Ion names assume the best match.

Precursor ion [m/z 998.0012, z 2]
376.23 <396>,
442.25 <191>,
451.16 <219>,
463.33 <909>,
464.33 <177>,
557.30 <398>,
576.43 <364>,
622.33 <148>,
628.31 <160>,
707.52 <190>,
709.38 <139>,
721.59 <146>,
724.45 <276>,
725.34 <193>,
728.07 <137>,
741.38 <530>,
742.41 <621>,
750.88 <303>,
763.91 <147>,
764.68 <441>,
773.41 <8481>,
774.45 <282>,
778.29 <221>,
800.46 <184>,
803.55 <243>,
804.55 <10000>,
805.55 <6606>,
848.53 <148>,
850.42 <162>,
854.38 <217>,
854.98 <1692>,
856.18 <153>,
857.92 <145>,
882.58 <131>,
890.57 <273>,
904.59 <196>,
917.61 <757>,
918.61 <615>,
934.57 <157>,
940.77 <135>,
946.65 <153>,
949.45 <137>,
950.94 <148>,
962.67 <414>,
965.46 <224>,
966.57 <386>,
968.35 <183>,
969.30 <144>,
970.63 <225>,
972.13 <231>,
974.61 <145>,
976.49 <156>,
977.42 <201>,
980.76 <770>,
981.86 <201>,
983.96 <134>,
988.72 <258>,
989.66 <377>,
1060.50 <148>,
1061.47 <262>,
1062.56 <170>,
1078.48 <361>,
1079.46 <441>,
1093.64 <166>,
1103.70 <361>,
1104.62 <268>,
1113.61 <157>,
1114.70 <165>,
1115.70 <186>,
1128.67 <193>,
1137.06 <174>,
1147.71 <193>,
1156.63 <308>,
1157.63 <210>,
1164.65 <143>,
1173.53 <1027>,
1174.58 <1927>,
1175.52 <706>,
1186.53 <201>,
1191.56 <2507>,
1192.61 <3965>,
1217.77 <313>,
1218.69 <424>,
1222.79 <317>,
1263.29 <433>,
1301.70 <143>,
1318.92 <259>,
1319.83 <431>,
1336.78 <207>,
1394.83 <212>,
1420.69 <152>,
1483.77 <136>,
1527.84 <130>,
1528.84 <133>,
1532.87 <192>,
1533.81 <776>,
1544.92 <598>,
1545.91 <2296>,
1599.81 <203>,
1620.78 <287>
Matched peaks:
376.23 y1
463.33 y2
576.43 y3
804.55 y5
917.61 y6
988.72 y7
1103.70 y8
1217.77 y9
724.45 y11 2+
1544.92 y12
773.41 y12 2+
451.16 b4
778.29 b7
1078.48 b10
1191.56 b11
970.63 y7-H2O
1061.47 b10-NH3
1173.53 b11-H2O
1174.58 b11-NH3
464.33 y2 isotope
805.55 y5 isotope
1062.56 b10-NH3 isotope
1104.62 y8 isotope
1175.52 b11-NH3 isotope
What it could be:
1) DTAYPETNDAIPMISK(+229.16) - 0.99
PTMs: a TMT 6/10/11-plex tag on K16
Elemental formula: C84[13C]4H140N19[15N]O30S
Theoretical neutral mass: 1993.9869 Da
Share of listed intensity explained: 59%
Cleavages seen: 10 of 15
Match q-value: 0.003
Protein match: Structural maintenance of chromosomes protein 3 (SMC3, Q9UQE7)
Position in protein: 597-612
Species: Homo sapiens
Measured neutral mass: 1993.988 Da
Order not fixed by the main ion series: D1-Y4, E6-T7, P12-M13

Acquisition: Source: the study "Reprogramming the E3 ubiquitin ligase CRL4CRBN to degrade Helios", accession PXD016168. The sample analysed here came from Homo sapiens. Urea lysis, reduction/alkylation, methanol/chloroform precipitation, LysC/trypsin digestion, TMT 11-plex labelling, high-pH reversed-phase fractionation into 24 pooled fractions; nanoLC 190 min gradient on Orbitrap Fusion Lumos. The sample: run type: fraction series; strain: Jurkat; material: cells; health: T-cell acute lymphoblastic leukemia cell line; time: 4 hours; tmt channels: vehicle (DMSO) x3, ALV1 1 µM, ALV2 1 µM; fraction: 15. The protease used was trypsin. Instrument: Orbitrap Fusion Lumos; fragmentation: CID. Expect fragment mass errors of up to 0.5 m/z.